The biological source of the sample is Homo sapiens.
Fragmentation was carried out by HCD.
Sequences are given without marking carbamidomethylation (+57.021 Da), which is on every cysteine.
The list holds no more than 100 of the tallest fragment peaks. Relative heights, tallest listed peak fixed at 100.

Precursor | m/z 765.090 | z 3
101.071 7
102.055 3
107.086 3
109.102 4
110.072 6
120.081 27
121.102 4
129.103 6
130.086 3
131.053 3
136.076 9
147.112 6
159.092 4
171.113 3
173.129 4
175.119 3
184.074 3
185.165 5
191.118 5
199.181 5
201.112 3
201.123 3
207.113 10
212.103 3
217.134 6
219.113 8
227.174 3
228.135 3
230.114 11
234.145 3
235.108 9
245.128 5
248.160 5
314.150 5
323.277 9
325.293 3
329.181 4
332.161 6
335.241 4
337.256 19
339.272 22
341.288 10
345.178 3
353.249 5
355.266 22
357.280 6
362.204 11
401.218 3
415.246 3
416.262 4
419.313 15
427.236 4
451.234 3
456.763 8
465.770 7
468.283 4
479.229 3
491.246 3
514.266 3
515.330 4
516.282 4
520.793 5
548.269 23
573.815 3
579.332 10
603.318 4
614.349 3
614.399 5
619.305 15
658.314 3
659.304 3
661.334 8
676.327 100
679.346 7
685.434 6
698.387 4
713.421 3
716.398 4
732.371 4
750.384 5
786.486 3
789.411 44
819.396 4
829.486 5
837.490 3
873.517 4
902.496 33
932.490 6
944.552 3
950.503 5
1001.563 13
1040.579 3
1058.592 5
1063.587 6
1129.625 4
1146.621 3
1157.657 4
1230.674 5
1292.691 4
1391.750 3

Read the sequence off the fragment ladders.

Precursor: m/z 765.090; charge: 3+; neutral mass: 2292.248 Da.

Reading the y ions from the C-terminus, with water plus a proton (19.018) as the start:
y1 147.112: +128.094 = K
y2 248.160: +101.048 = T
y3 362.204: +114.044 = N
y4 491.246: +129.042 = E
y5 548.269: +57.023 = G
y6 619.305: +71.036 = A
y7 676.327: +57.022 = G
y8 789.411: +113.084 = L/I
y9 902.496: +113.085 = L/I
y10 1001.563: +99.067 = V
y11 1129.625: +128.062 = Q
y12 1230.674: +101.049 = T
Mass difference, last y ion to MH+: 1062.58 = a gap, not read here

Take a proton (1.007) as the start and read the b series from the N-terminus:
b2 235.108: +234.101 = perhaps A + Y, or F + S, or H + P (order unknown)
b3 332.161: +97.053 = P
b4 479.229: +147.068 = F
b6 679.346: +200.117 = perhaps L/I + S, or T + V (order unknown)
b7 750.384: +71.038 = A
b9 950.503: +200.119 = perhaps L/I + S, or T + V (order unknown)
b10 1063.587: +113.084 = L/I
b12 1292.691: +229.104 = perhaps Q + T (order unknown)
b13 1391.750: +99.059 = V

From these steps alone: [gap 234.101]PF[gap 200.117]A[gap 200.119]LTQVLLGAGENTK. I and L are not distinguished.

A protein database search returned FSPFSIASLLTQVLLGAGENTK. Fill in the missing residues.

Gap 234.101 -> FS (234.100)
Gap 200.117 -> SI (200.116)
Gap 200.119 -> SL (200.116)
Its calculated mass is 2292.237 Da, and the precursor gives 2292.248.

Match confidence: secure, 99%
Fragment assignments:
101.071  imm. Q
102.055  imm. E
120.081  imm. F
129.103  y1-H2O
130.086  y1-NH3
147.112  y1
171.113  int(LG)
173.129  int(SI-CO)
199.181  int(LL-CO)
201.123  int(SI)
207.113  a2
212.103  int(TQ-H2O)
217.134  int(PF-CO)
227.174  int(LL)
228.135  int(QV)
230.114  int(TQ)
235.108  b2
245.128  int(PF)
248.160  y2
314.150  b3-H2O
329.181  int(TQV)
332.161  b3
345.178  y3-NH3
362.204  y3
451.234  a4
479.229  b4
491.246  y4
516.282  int(PFSIA)
548.269  y5
603.318  int(PFSIAS)
619.305  y6
658.314  y7-H2O
659.304  y7-NH3
661.334  b6-H2O
676.327  y7
679.346  b6
732.371  b7-H2O
750.384  b7
789.411  y8
902.496  y9
932.490  b9-H2O
950.503  b9
1001.563  y10
1063.587  b10
1129.625  y11
1146.621  b11-H2O
1230.674  y12
1292.691  b12
1391.750  b13